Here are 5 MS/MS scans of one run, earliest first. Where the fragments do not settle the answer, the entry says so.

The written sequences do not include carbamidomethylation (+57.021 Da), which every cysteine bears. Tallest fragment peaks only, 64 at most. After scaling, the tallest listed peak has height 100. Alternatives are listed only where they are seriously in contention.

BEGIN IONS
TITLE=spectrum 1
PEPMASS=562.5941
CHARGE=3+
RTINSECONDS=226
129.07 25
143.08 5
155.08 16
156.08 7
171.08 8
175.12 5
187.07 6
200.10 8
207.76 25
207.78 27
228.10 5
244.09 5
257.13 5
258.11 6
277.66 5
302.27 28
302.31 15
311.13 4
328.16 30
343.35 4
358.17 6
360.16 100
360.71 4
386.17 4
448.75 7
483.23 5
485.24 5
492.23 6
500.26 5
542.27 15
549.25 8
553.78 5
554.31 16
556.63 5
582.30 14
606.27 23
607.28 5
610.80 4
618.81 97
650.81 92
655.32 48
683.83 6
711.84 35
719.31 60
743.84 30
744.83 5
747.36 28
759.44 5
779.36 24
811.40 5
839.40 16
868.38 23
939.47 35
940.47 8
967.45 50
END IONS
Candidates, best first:
- GAAGEPGRDGVP(ox)GGP(ox)GM(ox)R	0.75
- none of these	0.25
Fragment matches: 175.12: y1, 492.23: y4, 549.25: y5, 606.27: y6, 719.31: y7, 360.16: y7^2, 650.81: y13^2, 743.84: y15^2, 779.36: y16^2, 129.07: b2, 200.10: b3, 257.13: b4, 386.17: b5, 868.38: b10, 967.45: b11, 485.24: y5-CH4SO, 542.27: y6-CH4SO, 655.32: y7-CH4SO, 328.16: y7-CH4SO^2, 618.81: y13-CH4SO^2, 711.84: y15-CH4SO^2, 747.36: y16-CH4SO^2, 358.17: a5, 143.08: int AA, 155.08: int PG, 171.08: int P(ox)G, 187.07: int GE, 228.10: int P(ox)GG, 258.11: int AGE, 483.23: int PGRDG, 582.30: int PGRDGV

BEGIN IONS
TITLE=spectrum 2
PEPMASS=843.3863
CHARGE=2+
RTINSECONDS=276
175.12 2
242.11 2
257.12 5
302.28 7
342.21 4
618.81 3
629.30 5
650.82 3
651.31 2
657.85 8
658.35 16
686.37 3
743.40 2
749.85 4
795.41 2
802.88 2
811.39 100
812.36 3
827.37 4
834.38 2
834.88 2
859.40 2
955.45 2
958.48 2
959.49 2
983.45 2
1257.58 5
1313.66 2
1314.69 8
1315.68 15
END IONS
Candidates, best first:
- GAAGEP(ox)GRDGVP(ox)GGP(ox)GMR	0.30
- GAAGEP(ox)GRDGVP(ox)GGPGM(ox)R	0.05
- none of these	0.65
Positional isomers that this scan does not fully resolve.
Fragment matches, assuming the first: 175.12: y1, 859.40: y9, 650.82: y13^2, 257.12: b4, 827.37: b9, 983.45: b11, 834.38: precursor-H2O^2, 834.88: precursor-NH3^2

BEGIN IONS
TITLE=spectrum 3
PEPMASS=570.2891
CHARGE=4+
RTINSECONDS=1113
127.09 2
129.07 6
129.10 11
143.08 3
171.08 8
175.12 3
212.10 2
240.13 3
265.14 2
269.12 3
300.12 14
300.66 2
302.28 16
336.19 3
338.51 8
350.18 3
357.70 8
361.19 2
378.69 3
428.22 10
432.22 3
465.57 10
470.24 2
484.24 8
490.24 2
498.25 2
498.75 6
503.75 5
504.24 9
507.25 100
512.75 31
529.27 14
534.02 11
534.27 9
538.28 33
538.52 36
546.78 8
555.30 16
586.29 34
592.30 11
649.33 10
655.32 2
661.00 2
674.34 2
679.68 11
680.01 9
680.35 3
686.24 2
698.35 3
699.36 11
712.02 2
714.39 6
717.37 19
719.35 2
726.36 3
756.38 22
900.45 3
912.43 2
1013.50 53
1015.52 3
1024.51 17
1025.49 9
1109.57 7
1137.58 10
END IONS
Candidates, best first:
- GAP(ox)GFRGPAGPNGIP(ox)GEKGPAGER	0.65
- none of these	0.35
Fragment matches: 175.12: y1, 361.19: y3, 432.22: y4, 529.27: y5, 265.14: y5^2, 586.29: y6, 714.39: y7, 357.70: y7^2, 900.45: y9, 1013.50: y10, 507.25: y10^2, 338.51: y10^3, 592.30: y12^2, 649.33: y13^2, 465.57: y14^3, 726.36: y15^2, 679.68: y21^3, 717.37: y22^3, 538.28: y22^4, 129.07: b2, 756.38: b8, 378.69: b8^2, 498.25: y10-H2O^2, 143.08: int P(ox)G-CO, 171.08: int P(ox)G, 212.10: int PN, 269.12: int GPN, 300.12: int P(ox)GE, 428.22: int P(ox)GEK, 538.52: y22^4 iso1

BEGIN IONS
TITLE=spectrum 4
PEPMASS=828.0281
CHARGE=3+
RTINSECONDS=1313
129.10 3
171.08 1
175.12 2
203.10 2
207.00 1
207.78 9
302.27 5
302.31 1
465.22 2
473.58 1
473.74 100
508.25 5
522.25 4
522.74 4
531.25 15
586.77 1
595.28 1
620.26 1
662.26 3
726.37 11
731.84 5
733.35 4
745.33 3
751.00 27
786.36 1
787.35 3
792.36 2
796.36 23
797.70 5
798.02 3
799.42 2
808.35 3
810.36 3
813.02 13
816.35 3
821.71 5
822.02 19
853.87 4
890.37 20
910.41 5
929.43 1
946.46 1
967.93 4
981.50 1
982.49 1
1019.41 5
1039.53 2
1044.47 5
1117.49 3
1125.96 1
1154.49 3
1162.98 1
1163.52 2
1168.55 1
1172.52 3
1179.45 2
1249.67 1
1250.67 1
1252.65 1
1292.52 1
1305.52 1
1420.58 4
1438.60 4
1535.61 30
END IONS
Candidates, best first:
- TECRDIDECLQN(deam)GRICNNGR with an M+1 precursor	0.90
Protein's organism: Homo sapiens
Fragment matches: 175.12: y1, 620.26: y5, 733.35: y6, 946.46: y8, 473.74: y8^2, 531.25: y9^2, 595.28: y10^2, 731.84: y12^2, 796.36: y13^2, 853.87: y14^2, 910.41: y15^2, 967.93: y16^2, 751.00: y18^3, 662.26: b5, 890.37: b7, 1019.41: b8, 1179.45: b9, 1292.52: b10, 1420.58: b11, 1535.61: b12, 929.43: y8-NH3, 465.22: y8-NH3^2, 1044.47: y9-NH3, 522.74: y9-NH3^2, 1172.52: y10-NH3, 586.77: y10-NH3^2, 787.35: y13-H2O^2, 1117.49: y18-NH3^2, 203.10: a2, 821.71: precursor-H2O^3, 822.02: precursor-NH3^3

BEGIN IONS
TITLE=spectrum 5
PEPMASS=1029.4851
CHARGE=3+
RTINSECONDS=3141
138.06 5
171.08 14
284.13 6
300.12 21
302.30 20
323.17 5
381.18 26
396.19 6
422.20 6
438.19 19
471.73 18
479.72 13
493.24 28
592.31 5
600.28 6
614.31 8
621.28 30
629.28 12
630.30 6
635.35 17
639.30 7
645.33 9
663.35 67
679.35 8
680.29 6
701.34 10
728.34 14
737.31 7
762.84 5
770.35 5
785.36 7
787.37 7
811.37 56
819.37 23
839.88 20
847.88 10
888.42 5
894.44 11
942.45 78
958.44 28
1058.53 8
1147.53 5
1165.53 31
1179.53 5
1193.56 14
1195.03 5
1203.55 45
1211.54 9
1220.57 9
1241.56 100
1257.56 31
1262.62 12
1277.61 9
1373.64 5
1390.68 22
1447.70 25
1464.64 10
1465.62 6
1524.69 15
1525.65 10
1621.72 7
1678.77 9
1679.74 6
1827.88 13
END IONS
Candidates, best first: not identified

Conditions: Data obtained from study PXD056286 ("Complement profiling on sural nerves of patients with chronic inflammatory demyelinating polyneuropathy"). The biological material was derived from Homo sapiens. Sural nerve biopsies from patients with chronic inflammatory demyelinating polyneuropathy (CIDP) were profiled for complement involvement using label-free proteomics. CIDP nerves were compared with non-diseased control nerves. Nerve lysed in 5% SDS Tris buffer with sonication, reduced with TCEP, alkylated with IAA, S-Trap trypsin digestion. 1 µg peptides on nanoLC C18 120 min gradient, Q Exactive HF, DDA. The sample: material: sural nerve. The peptides result from digestion with trypsin. The spectra come from Q Exactive HF, and fragmentation was by HCD.